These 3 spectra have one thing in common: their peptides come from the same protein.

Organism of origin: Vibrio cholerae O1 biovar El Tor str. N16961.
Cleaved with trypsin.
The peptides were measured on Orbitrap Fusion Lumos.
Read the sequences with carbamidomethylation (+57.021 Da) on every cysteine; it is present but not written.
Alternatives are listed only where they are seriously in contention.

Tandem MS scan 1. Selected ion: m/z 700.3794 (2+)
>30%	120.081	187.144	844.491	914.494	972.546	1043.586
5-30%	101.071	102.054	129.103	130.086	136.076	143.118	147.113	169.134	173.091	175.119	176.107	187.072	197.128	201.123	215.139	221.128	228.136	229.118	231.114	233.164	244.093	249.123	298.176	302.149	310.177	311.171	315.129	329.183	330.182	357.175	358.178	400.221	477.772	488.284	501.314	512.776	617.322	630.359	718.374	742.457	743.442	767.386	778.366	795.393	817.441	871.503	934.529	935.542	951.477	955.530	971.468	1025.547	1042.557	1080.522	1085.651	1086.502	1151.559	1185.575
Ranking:
1. GEGIAQTIENIVR 0.99
Annotation: [(175.119, "y1"), (501.314, "y4"), (630.359, "y5"), (743.442, "y6"), (844.491, "y7"), (972.546, "y8"), (1043.586, "y9"), (187.072, "b2"), (244.093, "b3"), (357.175, "b4"), (955.530, "y8-NH3"), (477.772, "y8-H2O²⁺"), (329.183, "a4"), (101.071, "imm Q"), (102.054, "imm E")]

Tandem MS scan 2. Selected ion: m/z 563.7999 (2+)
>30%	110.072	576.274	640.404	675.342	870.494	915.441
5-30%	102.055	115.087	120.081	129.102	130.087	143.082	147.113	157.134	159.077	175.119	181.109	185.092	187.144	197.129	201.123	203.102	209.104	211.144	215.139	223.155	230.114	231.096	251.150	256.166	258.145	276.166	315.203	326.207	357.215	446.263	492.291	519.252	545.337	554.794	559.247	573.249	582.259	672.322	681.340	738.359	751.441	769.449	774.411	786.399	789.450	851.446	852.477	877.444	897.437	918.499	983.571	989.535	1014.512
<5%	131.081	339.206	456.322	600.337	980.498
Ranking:
1. HAEMLVGLEK 0.99
Annotation: [(147.113, "y1"), (446.263, "y4"), (789.450, "y7"), (918.499, "y8"), (989.535, "y9"), (209.104, "b2"), (681.340, "b6"), (738.359, "b7"), (851.446, "b8"), (980.498, "b9"), (129.102, "y1-H2O"), (130.087, "y1-NH3"), (258.145, "y2-H2O"), (640.404, "y6-H2O"), (181.109, "a2"), (554.794, "prec-H2O²⁺"), (102.055, "imm E"), (110.072, "imm H")]
Probable second peptide in the scan: TGAIKEGEEVVGNETR/3 at m/z 563.62, with b2 159.077, y1 175.119, b3 230.114, y2 276.166, y4 519.252, y5 576.274, b6 600.337, y6 675.342, y7 774.411, b8 786.399, b9 915.441, b10 1014.512

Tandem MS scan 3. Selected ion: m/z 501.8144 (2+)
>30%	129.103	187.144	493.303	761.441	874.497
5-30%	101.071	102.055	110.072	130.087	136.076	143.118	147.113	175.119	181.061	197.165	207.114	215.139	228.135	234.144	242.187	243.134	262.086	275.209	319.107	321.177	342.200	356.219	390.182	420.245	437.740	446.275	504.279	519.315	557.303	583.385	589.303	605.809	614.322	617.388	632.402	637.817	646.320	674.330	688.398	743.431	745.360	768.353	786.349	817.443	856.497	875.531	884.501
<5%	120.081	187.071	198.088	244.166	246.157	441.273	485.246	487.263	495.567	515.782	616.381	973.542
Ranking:
1. KIEIVVSSK 0.99
Annotation: [(147.113, "y1"), (234.144, "y2"), (321.177, "y3"), (420.245, "y4"), (519.315, "y5"), (632.402, "y6"), (761.441, "y7"), (242.187, "b2"), (583.385, "b5"), (129.103, "y1-H2O"), (130.087, "y1-NH3"), (743.431, "y7-H2O"), (493.303, "prec-NH3²⁺"), (356.219, "internal IEI"), (441.273, "internal EIVV"), (102.055, "imm E")]

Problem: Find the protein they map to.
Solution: RfbG protein (VC_0245, Q9KVA4).

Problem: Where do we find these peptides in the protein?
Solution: GEGIAQTIENIVR (24-36), KIEIVVSSK (43-51), HAEMLVGLEK (52-61).

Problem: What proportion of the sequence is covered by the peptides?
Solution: 7% of the protein: 32 of 463 residues.